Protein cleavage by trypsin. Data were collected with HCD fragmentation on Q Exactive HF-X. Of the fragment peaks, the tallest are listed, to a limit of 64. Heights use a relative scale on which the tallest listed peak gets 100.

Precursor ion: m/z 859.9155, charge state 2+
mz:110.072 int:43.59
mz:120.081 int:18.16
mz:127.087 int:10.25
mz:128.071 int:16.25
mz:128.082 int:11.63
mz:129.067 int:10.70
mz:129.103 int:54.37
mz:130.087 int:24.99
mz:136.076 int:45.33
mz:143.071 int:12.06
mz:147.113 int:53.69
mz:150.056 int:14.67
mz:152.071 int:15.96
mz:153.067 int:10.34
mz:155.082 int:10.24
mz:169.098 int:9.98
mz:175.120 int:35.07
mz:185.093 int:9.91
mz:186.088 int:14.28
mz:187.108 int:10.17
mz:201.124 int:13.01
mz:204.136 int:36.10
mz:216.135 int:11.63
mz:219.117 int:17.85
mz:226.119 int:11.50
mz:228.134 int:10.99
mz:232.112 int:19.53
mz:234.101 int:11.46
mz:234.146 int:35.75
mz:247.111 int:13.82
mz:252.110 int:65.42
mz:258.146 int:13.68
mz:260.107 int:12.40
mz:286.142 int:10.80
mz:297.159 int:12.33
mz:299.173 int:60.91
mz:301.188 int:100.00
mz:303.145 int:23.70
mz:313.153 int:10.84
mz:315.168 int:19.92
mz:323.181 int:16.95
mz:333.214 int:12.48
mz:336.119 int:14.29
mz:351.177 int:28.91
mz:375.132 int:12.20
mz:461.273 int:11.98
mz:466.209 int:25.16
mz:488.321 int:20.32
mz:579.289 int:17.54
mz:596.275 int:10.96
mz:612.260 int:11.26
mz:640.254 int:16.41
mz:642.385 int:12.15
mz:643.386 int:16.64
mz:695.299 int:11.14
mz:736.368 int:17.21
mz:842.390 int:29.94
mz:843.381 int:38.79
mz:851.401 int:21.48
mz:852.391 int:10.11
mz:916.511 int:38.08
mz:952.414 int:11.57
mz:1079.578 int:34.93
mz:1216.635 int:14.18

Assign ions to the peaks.
175.120 → y1 +R
488.321 → y4 +VLT
916.511 → y8
1079.578 → y9 +Y
1216.635 → y10 +H
260.107 → b2 +C[Carbamidomethyl]V
375.132 → b3 +D
640.254 → b5 +QH
232.112 → a2
612.260 → a5
851.401 → parent-NH3++
110.072 → Imm-H
136.076 → Imm-Y

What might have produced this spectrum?
C[Carbamidomethyl]VDQHYAELDVLTR 99%